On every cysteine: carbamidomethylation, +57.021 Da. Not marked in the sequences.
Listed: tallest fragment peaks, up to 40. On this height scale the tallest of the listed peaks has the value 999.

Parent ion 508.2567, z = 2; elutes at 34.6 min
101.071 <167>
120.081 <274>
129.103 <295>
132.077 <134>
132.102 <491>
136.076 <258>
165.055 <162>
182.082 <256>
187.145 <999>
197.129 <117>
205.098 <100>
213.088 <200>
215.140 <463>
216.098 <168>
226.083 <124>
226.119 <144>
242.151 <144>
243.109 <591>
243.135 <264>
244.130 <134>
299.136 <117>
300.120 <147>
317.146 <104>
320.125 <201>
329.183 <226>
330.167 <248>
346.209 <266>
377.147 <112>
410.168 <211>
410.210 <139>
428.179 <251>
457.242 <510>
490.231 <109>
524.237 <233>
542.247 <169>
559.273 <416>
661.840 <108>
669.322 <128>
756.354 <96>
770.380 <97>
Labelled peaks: 101.071 [Q immonium], 132.102 [y1], 187.145 [a2], 197.129 [b2-H2O], 213.088 [int(PD)], 215.140 [b2], 216.098 [int(SQ)], 226.119 [int(QP)], 242.151 [y2-H2O], 243.109 [int(NQ)], 243.135 [y2-NH3], 300.120 [int(PDS)], 329.183 [b3], 330.167 [y3-NH3], 428.179 [int(QPDS)], 457.242 [b4], 542.247 [y5-NH3], 559.273 [y5], 669.322 [b6], 756.354 [b7]
Match: TLNQPDSQL (very high, 99%)
Formula: C42H70N12O17 | Theoretical neutral mass: 1014.4982 Da | Share of listed intensity explained: 63% | Cleavages seen: 6 of 8 | Peptide ends: one end was not made by the enzyme

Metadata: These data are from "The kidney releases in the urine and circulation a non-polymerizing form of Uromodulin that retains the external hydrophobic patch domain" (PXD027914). Sample organism: Homo sapiens. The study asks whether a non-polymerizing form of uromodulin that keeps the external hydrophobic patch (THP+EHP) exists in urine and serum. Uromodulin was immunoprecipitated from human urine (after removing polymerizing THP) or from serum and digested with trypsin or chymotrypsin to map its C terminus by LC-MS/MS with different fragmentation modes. Recorded for this sample: method: Orbitrap Fusion Lumos, chymotrypsin digest, EThcD. Cleavage enzyme: chymotrypsin. Tandem mass spectra were obtained by HCD.